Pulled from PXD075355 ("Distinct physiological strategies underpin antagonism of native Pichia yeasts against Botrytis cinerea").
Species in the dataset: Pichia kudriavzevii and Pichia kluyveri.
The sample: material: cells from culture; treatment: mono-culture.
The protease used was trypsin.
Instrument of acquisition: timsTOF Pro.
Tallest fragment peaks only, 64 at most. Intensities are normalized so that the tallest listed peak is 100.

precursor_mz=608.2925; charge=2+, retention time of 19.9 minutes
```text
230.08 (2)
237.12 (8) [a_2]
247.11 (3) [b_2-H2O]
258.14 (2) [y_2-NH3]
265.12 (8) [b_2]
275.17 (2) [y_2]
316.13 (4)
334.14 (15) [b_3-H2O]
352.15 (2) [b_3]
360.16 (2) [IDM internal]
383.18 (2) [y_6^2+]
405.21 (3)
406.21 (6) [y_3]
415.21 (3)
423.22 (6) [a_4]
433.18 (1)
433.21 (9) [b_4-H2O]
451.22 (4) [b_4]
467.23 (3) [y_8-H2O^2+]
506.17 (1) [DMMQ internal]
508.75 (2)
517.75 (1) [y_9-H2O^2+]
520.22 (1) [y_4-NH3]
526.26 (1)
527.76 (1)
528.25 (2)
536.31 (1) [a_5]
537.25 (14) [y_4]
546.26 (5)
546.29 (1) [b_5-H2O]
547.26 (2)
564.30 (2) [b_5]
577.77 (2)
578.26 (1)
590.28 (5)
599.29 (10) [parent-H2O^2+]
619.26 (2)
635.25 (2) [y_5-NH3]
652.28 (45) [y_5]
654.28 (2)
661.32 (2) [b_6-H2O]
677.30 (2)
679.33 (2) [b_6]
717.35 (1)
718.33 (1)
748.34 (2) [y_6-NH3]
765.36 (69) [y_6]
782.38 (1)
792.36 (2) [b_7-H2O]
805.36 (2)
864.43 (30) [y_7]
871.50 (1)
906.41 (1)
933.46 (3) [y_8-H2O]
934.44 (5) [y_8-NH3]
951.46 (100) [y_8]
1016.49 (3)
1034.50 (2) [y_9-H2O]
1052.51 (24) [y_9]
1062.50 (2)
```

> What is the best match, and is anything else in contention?
1. YTSVIDMMQK [0.99]

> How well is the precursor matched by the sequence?
The theoretical value, m/z 608.2910, yields a relative error of +2.4 ppm.

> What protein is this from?
1,3-beta-glucanosyltransferase (C5L36_0B08490, A0A2U9R2R3, Pichia kudriavzevii), residues 237 to 246; the same sequence is also encoded elsewhere (other genes: 2).